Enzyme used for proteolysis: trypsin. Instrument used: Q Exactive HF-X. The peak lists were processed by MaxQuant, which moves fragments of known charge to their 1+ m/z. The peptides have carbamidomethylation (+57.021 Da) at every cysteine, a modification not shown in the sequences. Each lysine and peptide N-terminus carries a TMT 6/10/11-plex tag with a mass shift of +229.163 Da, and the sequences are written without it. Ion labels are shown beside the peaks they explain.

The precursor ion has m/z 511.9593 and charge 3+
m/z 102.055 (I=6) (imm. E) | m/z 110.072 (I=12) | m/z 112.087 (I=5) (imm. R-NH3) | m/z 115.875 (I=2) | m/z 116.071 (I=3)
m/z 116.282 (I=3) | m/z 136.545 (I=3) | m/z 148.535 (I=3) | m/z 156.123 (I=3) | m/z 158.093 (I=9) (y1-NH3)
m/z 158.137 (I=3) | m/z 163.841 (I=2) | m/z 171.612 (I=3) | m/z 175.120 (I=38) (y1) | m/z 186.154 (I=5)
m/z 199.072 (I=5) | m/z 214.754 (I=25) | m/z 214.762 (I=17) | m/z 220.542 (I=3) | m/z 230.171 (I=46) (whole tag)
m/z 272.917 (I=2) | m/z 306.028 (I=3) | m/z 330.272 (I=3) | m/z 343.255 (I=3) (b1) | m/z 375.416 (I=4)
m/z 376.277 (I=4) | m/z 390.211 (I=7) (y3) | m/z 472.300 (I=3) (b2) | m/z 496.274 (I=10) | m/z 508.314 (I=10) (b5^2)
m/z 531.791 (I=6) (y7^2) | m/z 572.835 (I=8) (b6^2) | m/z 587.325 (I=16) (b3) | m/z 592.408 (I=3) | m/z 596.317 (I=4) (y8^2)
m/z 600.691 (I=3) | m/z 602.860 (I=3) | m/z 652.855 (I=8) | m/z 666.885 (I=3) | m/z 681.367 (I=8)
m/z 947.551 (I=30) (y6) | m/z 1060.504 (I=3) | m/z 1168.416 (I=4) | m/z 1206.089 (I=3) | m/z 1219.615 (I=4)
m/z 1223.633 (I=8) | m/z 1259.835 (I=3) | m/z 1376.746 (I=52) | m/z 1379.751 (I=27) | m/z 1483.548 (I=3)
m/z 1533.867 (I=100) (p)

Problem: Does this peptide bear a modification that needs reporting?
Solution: Nope.

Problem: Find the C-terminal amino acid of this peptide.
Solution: R, arginine.

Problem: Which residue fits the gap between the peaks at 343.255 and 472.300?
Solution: Subtraction gives 129.045, which matches the residue mass of glutamate (E) (129.043).

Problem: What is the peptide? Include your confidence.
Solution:
#1 IEDAKESQR	firm

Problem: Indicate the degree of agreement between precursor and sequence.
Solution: -0.2 ppm, based on a calculated m/z of 511.9594.

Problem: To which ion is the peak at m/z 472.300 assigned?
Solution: The m/z 472.300 peak is b2, meaning the first 2 residues (IE), charge 1+.

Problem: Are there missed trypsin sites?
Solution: 1, namely after K5.

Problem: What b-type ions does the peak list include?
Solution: b1, b2, b3, b5 and b6.